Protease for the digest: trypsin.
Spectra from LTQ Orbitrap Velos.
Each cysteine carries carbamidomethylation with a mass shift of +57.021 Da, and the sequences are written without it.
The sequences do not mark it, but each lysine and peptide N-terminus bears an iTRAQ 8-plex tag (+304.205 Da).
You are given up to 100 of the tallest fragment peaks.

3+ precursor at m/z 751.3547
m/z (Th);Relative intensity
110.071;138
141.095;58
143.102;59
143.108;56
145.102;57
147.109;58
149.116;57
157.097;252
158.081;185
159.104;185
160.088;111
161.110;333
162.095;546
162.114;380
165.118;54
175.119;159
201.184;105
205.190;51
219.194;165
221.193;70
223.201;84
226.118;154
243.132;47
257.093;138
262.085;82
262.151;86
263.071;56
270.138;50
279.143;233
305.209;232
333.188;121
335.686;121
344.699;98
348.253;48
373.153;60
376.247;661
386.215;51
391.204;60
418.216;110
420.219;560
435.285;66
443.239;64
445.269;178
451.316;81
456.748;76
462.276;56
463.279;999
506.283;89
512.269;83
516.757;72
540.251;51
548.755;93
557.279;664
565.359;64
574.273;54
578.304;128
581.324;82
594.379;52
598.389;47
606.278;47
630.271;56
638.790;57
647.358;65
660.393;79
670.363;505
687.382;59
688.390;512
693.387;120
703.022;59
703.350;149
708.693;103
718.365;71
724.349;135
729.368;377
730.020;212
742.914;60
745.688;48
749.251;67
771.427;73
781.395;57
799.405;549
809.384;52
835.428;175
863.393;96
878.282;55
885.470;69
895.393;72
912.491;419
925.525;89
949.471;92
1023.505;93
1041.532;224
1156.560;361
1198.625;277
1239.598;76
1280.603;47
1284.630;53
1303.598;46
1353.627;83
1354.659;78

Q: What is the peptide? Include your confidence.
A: ASPQM[Oxidation]NM[Oxidation]DELEIHSASR (confident)

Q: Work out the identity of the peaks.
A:
175.12	y1
262.15	y2
333.19	y3
420.22	y4
557.28	y5
279.14	y5++
670.36	y6
335.69	y6++
799.41	y7
912.49	y8
456.75	y8++
1041.53	y9
1156.56	y10
1303.60	y11
895.39	y15++
376.25	b1
463.28	b2
688.39	b4
835.43	b5
949.47	b6
540.25	y5-NH3
270.14	y5-H2O++
781.40	y7-H2O
391.20	y7-H2O++
512.27	y9-H2O++
1239.60	y11-CH4SO
863.39	y15-CH4SO++
445.27	b2-H2O
771.43	b5-CH4SO
885.47	b6-CH4SO
348.25	a1
435.29	a2
660.39	a4
730.02	prec-CH4SO+++
745.69	prec-NH3+++
226.12	int(PQ)
243.13	int(EL)
262.09	int(M[Oxidation]N)
263.07	int(M[Oxidation]D)
373.15	int(PQM[Oxidation])
110.07	immonium H

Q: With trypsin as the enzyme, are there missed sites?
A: It has none.

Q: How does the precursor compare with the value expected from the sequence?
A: Calc. m/z 751.3578, error -4.1 ppm.

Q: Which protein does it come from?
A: Uncharacterized protein (PTTT1_LOCUS49887, A0A8J9X8N0), residues 100 to 116.